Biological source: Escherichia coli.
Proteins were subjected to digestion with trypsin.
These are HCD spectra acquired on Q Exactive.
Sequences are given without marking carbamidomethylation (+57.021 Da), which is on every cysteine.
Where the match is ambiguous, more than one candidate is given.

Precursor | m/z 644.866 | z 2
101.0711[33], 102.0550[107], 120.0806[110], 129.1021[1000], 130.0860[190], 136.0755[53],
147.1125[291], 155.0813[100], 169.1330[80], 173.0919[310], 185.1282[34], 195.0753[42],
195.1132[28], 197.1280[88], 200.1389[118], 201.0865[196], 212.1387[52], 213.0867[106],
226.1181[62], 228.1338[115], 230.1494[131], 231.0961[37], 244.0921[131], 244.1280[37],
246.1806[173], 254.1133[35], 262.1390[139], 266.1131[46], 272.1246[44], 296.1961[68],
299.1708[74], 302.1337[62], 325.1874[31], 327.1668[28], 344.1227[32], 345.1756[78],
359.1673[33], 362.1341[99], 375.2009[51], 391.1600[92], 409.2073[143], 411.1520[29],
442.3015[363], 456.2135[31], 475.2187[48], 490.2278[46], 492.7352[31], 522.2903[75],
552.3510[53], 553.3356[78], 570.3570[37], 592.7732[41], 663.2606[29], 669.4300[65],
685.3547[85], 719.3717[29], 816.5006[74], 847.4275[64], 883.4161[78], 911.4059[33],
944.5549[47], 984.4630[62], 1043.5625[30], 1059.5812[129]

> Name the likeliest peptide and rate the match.
1. TKDQFVQPVVK - high

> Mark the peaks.
ion	m/z
immonium Q	101.07
immonium F	120.08
y1-H2O	129.10
y1-NH3	130.09
y1	147.11
b2-H2O	212.14
b2	230.15
y2	246.18
internal PVV	296.20
internal VQP	325.19
b3-H2O	327.17
b3	345.18
internal QFV	375.20
internal DQF	391.16
y4	442.30
internal DQFV	490.23
y5-NH3	553.34
y5	570.36
y6	669.43
b6	719.37
y7	816.50
b7	847.43
y8	944.55
y9	1059.58